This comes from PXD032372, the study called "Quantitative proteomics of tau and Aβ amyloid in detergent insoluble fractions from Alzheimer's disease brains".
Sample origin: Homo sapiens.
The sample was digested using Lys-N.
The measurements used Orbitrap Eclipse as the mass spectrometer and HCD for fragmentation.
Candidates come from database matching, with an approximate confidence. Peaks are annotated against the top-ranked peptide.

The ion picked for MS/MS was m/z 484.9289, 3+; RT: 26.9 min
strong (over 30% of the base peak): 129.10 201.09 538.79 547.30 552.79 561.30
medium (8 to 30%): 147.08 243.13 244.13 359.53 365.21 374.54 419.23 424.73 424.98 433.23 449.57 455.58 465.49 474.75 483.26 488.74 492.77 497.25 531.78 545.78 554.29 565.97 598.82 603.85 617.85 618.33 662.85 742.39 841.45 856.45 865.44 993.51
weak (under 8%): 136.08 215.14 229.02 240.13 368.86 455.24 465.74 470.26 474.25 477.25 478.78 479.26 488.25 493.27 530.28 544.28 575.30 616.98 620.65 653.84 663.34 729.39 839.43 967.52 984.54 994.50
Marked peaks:
- y10++, 598.82
- y11++ +Q, 662.85
- b8, 984.54
- b8++, 492.77
- b9++ +H, 561.30
- b10++ +I, 617.85
- y2-H2O, 201.09
- y11-H2O++, 653.84
- b2-NH3, 240.13
- b9-NH3++, 552.79
Best hit: KQLQVRC[Carbamidomethyl]AHIEA [good, 90%]
Mods: carbamidomethylation on C7; Formula: C61H105N21O18S; Monoisotopic mass: 1451.7667 Da; Error: -1.3 ppm; Backbone bonds with an ion: 5 of 11; Protein's organism: Homo sapiens